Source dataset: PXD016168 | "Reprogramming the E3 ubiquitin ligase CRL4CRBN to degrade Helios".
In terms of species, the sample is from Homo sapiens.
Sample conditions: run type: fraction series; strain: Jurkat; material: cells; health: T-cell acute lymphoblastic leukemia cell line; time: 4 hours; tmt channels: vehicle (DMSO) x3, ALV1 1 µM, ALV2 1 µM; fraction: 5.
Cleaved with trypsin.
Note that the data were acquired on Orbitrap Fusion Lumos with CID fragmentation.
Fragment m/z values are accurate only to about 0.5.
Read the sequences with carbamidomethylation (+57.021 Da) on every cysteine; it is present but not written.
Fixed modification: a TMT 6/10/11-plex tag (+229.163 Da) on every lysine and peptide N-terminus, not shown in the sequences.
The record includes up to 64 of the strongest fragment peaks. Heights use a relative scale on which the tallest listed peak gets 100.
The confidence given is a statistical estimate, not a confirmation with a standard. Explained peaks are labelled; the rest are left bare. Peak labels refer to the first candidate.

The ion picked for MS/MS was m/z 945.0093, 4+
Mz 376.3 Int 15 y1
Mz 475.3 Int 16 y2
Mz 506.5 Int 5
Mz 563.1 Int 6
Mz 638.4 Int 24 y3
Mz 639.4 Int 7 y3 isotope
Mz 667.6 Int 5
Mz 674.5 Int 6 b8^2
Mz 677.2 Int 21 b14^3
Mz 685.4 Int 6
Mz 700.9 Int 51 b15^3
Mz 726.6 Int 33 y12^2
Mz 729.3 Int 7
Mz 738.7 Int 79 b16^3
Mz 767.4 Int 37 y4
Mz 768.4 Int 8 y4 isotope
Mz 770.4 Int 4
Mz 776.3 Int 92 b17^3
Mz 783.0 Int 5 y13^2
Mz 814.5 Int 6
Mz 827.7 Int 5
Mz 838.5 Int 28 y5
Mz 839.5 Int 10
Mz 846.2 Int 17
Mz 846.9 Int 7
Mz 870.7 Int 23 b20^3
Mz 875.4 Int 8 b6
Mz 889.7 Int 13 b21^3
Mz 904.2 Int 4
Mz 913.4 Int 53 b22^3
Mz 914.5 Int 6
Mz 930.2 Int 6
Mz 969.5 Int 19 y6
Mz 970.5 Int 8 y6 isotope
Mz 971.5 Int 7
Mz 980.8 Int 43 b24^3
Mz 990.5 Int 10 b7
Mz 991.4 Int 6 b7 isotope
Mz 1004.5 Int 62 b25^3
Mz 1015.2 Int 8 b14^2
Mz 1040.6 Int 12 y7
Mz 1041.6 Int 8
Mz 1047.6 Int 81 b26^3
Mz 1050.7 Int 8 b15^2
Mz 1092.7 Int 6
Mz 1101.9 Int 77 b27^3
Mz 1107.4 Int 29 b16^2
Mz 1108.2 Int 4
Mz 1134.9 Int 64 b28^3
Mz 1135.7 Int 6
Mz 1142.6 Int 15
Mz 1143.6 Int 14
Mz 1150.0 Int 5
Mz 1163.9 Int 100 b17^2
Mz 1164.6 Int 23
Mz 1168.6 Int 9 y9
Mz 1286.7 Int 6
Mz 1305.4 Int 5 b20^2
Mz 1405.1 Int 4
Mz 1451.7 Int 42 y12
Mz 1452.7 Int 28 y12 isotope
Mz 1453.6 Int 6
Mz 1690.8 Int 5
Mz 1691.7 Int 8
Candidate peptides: {"TLTSQDDKPLNYGHALLPGEGAAMAEYVK": 0.99}
Matched intensity: 84% | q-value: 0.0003 | Measured neutral mass: 3776.008 Da